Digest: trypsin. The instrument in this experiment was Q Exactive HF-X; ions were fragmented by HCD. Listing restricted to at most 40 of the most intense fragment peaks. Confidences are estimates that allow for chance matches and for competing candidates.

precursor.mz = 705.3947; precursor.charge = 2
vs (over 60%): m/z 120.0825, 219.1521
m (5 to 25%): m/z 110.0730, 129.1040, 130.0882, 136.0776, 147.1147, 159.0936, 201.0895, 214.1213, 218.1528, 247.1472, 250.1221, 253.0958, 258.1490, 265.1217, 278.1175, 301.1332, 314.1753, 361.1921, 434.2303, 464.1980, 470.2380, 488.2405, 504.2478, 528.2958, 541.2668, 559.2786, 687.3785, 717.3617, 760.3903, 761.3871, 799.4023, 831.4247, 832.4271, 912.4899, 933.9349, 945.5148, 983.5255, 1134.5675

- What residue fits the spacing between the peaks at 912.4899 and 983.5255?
  The peaks are 71.0356 apart, matching alanine (A) with residue mass 71.0371.

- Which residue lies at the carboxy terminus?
  K, that is, lysine.

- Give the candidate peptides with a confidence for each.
  1. EALLALDLTHADK (almost certain, 99%)

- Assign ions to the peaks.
  129.10 is y1-H2O | 983.53 is y9 | 201.09 is b2 | 147.11 is y1 | 110.07 is immonium H | 314.18 is b3 | 470.24 is y4 | 912.49 is y8 | 799.40 is y7 | 130.09 is y1-NH3
Probably mixed in: GWGYLAMTPGQAR, charge 2, m/z 704.35; its peaks: 301.13 is b3 | 464.20 is b4 | 528.30 is y5 | 760.39 is y7 | 831.42 is y8